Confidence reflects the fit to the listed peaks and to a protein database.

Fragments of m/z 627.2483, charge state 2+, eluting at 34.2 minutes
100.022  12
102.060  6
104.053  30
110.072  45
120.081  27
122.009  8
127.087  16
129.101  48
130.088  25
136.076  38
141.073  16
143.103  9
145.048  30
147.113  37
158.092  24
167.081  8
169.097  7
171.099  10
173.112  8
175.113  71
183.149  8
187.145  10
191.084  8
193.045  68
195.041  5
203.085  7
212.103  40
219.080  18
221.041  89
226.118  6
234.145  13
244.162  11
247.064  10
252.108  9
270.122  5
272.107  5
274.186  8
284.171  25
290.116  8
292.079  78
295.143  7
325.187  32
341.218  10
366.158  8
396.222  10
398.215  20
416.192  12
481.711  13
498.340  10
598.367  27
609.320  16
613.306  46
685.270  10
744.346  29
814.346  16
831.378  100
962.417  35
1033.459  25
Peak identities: y1 at 147.113, y2 at 284.171, y3 at 398.215, y5 at 613.306, y6 at 744.346, y7 at 831.378, y7++ at 416.192, y8 at 962.417, y8++ at 481.711, y9 at 1033.459, b2 at 221.041, b3 at 292.079, y1-H2O at 129.101, y1-NH3 at 130.088, y7-NH3 at 814.346, a2 at 193.045, internal MS-CO at 191.084, internal AM at 203.085, internal MS at 219.080, internal NH at 252.108, internal AMS-H2O at 272.107, internal AMS at 290.116, Imm-M at 104.053, Imm-H at 110.072
Putative peptide: AC[+45.9877]AMSMSQNHK (0.99)
Formula: C47H80N16O16S4
Calculated monoisotopic mass: 1252.4821 Da
Precursor mass error: -0.0 ppm
Intensity explained: 60%
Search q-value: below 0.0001
Protein match: aldose reductase (AKR1B1, A0A8V0YJV4)
Protein positions: 424-434
Species: Gallus gallus
Order taken from the database: A1-C2, S7-Q8

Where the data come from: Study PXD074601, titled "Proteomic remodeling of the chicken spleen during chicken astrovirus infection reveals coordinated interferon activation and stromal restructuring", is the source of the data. The specimen is from Gallus gallus. Sample conditions: strain: specific-pathogen-free White Leghorn; material: spleen; time: 4 days post-infection. Digestion of the proteins employed trypsin. Source instrument: Q Exactive.